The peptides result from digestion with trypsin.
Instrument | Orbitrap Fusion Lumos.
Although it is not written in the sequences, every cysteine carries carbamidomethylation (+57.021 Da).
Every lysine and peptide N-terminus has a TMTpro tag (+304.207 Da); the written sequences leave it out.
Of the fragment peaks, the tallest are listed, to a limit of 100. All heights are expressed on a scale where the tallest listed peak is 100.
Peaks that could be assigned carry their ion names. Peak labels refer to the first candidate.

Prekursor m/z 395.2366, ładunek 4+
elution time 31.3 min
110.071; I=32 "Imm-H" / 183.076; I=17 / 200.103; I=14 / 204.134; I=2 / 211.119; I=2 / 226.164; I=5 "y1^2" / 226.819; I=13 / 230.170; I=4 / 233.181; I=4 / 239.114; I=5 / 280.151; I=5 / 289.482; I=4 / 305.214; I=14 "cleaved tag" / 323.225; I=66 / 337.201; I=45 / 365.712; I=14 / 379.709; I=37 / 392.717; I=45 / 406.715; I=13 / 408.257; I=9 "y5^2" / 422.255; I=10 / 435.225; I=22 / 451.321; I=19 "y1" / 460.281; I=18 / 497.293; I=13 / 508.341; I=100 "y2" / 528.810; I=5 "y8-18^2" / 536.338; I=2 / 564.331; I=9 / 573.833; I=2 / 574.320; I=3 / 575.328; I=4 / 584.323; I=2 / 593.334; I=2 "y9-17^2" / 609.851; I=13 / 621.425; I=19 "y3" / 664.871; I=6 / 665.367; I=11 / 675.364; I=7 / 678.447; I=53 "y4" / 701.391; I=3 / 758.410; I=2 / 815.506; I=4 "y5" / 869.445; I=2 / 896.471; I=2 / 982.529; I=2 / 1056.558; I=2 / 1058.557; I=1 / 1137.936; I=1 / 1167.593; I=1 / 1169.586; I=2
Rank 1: AQASTHGIGK
Confidence: 99%
Modified residues: only the fixed ones | Molecular formula: C56[13C]14H118N16[15N]4O20 | Calculated monoisotopic mass: 1576.9182 Da | Matched intensity: 38% | Bond coverage: 5 of 9 | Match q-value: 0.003